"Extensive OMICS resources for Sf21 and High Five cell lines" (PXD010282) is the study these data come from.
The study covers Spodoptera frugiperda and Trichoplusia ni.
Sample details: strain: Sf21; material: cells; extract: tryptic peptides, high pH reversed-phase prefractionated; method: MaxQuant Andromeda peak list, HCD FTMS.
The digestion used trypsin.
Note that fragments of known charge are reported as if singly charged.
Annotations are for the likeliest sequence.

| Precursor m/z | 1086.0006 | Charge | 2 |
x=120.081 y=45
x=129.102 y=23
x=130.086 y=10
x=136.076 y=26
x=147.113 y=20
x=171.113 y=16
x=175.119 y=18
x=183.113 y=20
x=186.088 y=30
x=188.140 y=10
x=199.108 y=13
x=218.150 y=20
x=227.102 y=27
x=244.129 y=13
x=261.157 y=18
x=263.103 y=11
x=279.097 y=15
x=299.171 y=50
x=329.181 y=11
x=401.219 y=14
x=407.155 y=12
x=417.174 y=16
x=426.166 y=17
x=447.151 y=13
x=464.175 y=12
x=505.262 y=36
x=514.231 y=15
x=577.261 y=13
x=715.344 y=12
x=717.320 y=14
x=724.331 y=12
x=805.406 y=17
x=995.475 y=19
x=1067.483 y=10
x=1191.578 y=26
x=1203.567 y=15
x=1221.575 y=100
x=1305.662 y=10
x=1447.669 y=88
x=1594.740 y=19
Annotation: 120.081 [imm(F)], 129.102 [y(1)-H2O], 130.086 [y(1)-NH3], 136.076 [imm(Y)], 147.113 [y(1)], 171.113 [b(2)], 186.088 [GQ internal], 199.108 [PE-CO internal], 218.150 [y(2)], 227.102 [PE internal], 263.103 [DF internal], 279.097 [YD internal], 299.171 [b(3)], 329.181 [y(3)-H2O], 407.155 [QYD internal], 417.174 [PEW[Trp->Kynurenin] internal], 426.166 [YDF internal], 464.175 [GQYD internal], 505.262 [y(5)], 577.261 [b(5)], 717.320 [PEW[Trp->Kynurenin]SNV internal], 724.331 [b(6)], 805.406 [y(8)], 995.475 [y(9)], 1203.567 [y(11)-H2O], 1221.575 [y(11)], 1447.669 [y(13)], 1594.740 [y(14)]
Match: LGQYDFPEPEW[Trp->Kynurenin]SNVSAEAK
Est. probability: 90%
Alternative assignments: -
Chemical formula: C97H139N23O34; Monoisotopic mass: 2169.9855 Da; Explained intensity: 80%; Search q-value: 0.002; Neutral mass: 2169.987 Da; Stretches of unproven order: L1-G2, Y4-D5, P7-E8, P9-E10, S12-V14, S15-E17